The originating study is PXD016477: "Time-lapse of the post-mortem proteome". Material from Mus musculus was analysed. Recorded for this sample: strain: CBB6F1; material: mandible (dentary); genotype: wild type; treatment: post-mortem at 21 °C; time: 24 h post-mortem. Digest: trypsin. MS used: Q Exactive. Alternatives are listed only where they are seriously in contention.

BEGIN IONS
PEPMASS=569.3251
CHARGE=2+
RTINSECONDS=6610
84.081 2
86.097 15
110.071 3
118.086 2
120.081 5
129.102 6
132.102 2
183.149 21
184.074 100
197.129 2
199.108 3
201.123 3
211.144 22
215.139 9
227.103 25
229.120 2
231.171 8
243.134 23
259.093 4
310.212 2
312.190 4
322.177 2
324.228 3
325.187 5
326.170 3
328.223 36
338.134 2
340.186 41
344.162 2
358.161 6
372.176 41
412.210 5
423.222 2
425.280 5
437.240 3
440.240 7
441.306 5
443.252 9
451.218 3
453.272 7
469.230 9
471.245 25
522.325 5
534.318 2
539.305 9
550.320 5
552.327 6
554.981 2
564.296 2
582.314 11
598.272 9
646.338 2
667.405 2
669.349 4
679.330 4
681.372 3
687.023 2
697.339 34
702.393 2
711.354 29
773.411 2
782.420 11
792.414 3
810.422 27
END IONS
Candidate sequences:
  IEEVPELPLV, probability 99%
PTMs: none; Bond coverage: 7 of 9; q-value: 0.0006; Organism: Mus musculus; Observed mass: 1136.636 Da; Cleavage: one end was not made by the enzyme; Residues the ladder does not order: I1-E2, P5-E6
Peak identities: 86.10 [imm L/I], 118.09 [y1], 215.14 [a2], 231.17 [y2], 243.13 [b2], 310.21 [y3-H2O], 322.18 [PEL-H2O internal], 324.23 [LPL internal], 326.17 [EVP internal], 328.22 [y3], 340.19 [PEL internal], 358.16 [EEV internal], 372.18 [b3], 437.24 [PELP internal], 441.31 [y4], 443.25 [a4], 453.27 [ELPL internal], 471.25 [b4], 550.32 [PELPL internal], 667.41 [y6], 669.35 [a6], 679.33 [b6-H2O], 697.34 [b6], 792.41 [b7-H2O], 810.42 [b7]